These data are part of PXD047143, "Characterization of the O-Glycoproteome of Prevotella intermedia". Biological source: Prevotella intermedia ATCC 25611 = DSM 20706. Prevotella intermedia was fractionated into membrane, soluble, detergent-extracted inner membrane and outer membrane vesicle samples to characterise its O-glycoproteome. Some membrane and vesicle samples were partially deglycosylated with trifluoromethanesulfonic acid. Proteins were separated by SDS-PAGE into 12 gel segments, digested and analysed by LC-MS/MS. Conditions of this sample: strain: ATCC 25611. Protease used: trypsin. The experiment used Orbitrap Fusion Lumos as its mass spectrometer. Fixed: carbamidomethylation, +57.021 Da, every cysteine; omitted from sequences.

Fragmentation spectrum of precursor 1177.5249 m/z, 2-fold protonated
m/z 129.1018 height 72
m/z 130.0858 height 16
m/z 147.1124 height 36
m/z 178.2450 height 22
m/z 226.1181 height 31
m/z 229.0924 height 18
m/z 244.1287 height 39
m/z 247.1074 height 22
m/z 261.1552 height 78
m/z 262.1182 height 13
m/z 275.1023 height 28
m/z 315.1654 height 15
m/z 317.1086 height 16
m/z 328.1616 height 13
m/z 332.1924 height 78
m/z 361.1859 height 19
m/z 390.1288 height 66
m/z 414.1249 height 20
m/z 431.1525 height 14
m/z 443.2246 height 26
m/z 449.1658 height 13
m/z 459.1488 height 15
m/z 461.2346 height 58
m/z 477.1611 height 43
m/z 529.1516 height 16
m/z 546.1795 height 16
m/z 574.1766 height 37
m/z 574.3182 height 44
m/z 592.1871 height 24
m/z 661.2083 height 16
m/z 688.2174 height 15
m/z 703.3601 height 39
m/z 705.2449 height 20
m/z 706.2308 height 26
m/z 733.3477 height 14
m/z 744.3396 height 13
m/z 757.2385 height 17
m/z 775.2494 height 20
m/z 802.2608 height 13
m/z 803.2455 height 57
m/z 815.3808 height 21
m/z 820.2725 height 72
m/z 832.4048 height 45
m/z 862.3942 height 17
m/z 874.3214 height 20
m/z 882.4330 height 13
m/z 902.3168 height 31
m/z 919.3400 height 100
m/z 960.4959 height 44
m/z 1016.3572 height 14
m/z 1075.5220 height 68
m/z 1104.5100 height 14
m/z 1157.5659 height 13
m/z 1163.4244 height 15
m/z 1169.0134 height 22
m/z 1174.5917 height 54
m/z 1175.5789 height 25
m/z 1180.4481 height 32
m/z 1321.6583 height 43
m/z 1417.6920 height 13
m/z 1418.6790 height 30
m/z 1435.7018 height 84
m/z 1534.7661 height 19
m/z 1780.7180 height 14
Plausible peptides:
1. (-17.03)-QYDSDNNVNFVDKEELEANK: confident, 99%
Theoretical neutral mass: 2353.0346 Da | Precursor error: +0.3 ppm | Cleavages seen: 18 of 19 | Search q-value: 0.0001
Ions assigned: b_8 at 919.3400; y_12 at 1435.7018; y_2 at 261.1552; y_3 at 332.1924; b_7 at 820.2725; y_1-H2O at 129.1018; y_9 at 1075.5220; b_3 at 390.1288; y_4 at 461.2346; b_7-NH3 at 803.2455; y_10 at 1174.5917; y_7 at 832.4048; y_5 at 574.3182; y_8 at 960.4959; b_4 at 477.1611; y_11 at 1321.6583; y_6 at 703.3601; y_2-NH3 at 244.1287; b_5-H2O at 574.1766; y_1 at 147.1124; b_10 at 1180.4481; b_8-NH3 at 902.3168; y_12-NH3 at 1418.6790; b_2 at 275.1023; y_4-H2O at 443.2246; b_6 at 706.2308; b_5 at 592.1871; a_2 at 247.1074; p-NH3 2+ at 1169.0134; y_7-NH3 at 815.3808; int VNF at 361.1859; y_13 at 1534.7661; int NN at 229.0924; y_1-NH3 at 130.0858; int SDN at 317.1086; b_4-H2O at 459.1488; b_10-NH3 at 1163.4244; b_6-H2O at 688.2174; y_3-NH3 at 315.1654; b_15 at 1780.7180; b_9-NH3 at 1016.3572; int SDNN at 431.1525; y_10-NH3 at 1157.5659; int NNV at 328.1616; a_4 at 449.1658; int NF at 262.1182; b_7-H2O at 802.2608; y_12-H2O at 1417.6920